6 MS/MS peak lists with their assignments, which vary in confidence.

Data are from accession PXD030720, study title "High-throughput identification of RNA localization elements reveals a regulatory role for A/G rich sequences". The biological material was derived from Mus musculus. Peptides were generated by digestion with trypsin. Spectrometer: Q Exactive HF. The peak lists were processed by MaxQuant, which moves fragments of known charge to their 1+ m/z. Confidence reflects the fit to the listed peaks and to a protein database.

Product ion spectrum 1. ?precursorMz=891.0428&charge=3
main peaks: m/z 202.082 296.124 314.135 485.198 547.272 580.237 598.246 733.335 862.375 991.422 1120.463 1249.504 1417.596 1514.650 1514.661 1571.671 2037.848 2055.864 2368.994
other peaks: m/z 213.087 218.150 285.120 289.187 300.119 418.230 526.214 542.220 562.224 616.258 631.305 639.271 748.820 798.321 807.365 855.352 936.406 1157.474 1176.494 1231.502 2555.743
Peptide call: NSTPSEPDSGQGPPAEEEEGEEEAAK
Estimated probability: 0.99
Mods: none
Molecular formula: C107H163N29O51
Monoisotopic mass: 2670.1053 Da
Source protein: Hepatoma-derived growth factor (Hdgf, P51859)
Ions assigned: 202.082 b2, 213.087 internal PD, 218.150 y2, 285.120 b3-H2O, 289.187 y3, 296.124 internal PSE-H2O, 300.119 internal PDS, 314.135 internal PSE, 418.230 y4, 485.198 internal PDSGQ, 526.214 internal PSEPD, 542.220 internal PDSGQG, 547.272 y5, 598.246 b6-H2O, 616.258 b6, 733.335 y7, 748.820 y14-H2O(2+), 862.375 y8, 991.422 y9, 1120.463 y10, 1157.474 b12, 1176.494 y23-NH3(2+), 1231.502 y11-H2O, 1249.504 y11, 1417.596 y13, 1514.650 y14, 1571.671 y15, 2037.848 y20-H2O, 2055.864 y20, 2368.994 y23

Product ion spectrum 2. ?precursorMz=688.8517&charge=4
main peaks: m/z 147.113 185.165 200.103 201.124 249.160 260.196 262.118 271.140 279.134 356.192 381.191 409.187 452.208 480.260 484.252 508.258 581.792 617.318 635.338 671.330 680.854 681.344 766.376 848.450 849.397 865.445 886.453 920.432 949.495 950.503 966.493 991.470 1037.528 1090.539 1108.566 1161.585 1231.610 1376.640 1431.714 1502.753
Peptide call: AAQHQANQAAVAAQAAAAAATVMTQSTAK
Estimated probability: 0.99
Mods: none
Molecular formula: C113H190N38O40S
Monoisotopic mass: 2751.3722 Da
Source protein: Muscleblind-like protein 2 (Mbnl2, Q8C181)
Ions assigned: 147.113 y1, 200.103 internal AQ, 201.124 y2-NH3, 271.140 b3, 452.208 b9-NH3(2+), 581.792 y12-NH3(2+), 635.338 y6, 766.376 y7, 849.397 b8, 865.445 y8, 920.432 b9, 966.493 y9, 991.470 b10, 1037.528 y10, 1090.539 b11, 1108.566 y11, 1161.585 b12, 1431.714 b15, 1502.753 b16

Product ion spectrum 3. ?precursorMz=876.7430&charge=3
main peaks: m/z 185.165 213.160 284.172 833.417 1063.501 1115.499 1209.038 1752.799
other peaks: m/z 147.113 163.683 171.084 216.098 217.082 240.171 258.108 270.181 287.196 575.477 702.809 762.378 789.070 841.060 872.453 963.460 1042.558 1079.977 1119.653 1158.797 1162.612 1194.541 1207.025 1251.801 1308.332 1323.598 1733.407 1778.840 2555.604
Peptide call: VLGEAGLSETNFSEMTEATDYVHK
Estimated probability: 0.90
Mods: none
Molecular formula: C113H174N28O42S
Monoisotopic mass: 2627.2061 Da
Source protein: SWI/SNF-related matrix-associated actin-dependent regulator of chromatin subfamily A-like protein 1 (Smarcal1, Q8BJL0)
Ions assigned: 147.113 y1, 185.165 a2, 213.160 b2, 258.108 internal GEA, 270.181 b3, 284.172 y2, 762.378 y6, 833.417 y7, 1063.501 y9, 1079.977 y19(2+), 1115.499 y20(2+), 1194.541 y10, 1323.598 y11

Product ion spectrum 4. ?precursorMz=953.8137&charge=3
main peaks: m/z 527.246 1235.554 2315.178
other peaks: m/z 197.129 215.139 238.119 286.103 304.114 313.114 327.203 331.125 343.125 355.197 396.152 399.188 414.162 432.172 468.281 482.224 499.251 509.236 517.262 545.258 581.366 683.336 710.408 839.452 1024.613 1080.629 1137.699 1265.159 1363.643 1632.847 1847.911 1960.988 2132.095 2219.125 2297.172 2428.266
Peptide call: AGSDTLPSAVLLEELKPGEPGDQSFSSK
Estimated probability: 0.90
Mods: none
Molecular formula: C124H199N31O46
Monoisotopic mass: 2858.4185 Da
Source protein: Neugrin (Ngrn, Q99KS2)
Ions assigned: 197.129 internal TL-H2O, 215.139 internal TL, 286.103 internal SDT-H2O, 304.114 internal SDT, 313.114 b4-H2O, 331.125 b4, 355.197 internal PSAV, 414.162 b5-H2O, 432.172 b5, 468.281 internal ELKP, 517.262 a6, 527.246 b6-H2O, 545.258 b6, 581.366 internal PSAVLL, 683.336 y6, 1235.554 y12, 1265.159 y24(2+), 1363.643 y13, 1847.911 y17, 1960.988 y18, 2297.172 y22-H2O, 2315.178 y22, 2428.266 y23

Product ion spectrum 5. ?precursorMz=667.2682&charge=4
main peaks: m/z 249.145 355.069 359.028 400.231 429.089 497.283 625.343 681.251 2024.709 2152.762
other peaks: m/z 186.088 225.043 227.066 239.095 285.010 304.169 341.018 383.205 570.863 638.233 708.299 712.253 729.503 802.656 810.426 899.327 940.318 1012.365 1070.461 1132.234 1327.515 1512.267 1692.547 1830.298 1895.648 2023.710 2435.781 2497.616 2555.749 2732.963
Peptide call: TTC(cam)EAC(cam)PMGYREEKSQGEC(cam)C(cam)GR
Estimated probability: 0.60
Could also be: anything else 0.40
Ions assigned: 681.251 y5, 1327.515 b11

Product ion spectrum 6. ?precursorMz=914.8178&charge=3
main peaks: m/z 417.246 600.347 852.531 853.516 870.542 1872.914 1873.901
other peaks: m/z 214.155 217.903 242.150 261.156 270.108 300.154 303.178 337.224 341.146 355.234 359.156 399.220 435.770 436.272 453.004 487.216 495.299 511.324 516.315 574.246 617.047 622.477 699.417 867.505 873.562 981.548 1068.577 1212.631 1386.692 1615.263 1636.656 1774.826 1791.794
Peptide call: GSMIAAPDPEKTFQLSQAKLAVFHR
Estimated probability: 0.60
Could also be: anything else 0.40
Ions assigned: 435.770 y7(2+), 436.272 y7(2+) isotope, 699.417 y12(2+), 853.516 y7-NH3, 870.542 y7, 1872.914 b18